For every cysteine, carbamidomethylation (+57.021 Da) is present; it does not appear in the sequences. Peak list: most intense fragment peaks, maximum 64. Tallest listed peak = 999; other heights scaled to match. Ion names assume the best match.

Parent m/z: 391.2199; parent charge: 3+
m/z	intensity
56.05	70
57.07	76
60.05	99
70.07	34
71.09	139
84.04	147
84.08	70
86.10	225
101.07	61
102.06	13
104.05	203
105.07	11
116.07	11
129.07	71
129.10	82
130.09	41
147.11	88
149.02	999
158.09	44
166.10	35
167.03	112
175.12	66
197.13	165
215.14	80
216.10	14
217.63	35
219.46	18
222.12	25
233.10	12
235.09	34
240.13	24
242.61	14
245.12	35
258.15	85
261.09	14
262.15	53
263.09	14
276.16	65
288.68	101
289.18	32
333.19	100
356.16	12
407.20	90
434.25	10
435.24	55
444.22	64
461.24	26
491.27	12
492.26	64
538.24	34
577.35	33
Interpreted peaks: no ion series assigned
Proposed sequence: not identified
Neutral mass: 1170.638 Da

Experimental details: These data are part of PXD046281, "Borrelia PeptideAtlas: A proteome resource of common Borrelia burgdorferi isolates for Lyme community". Biological source: Borreliella burgdorferi.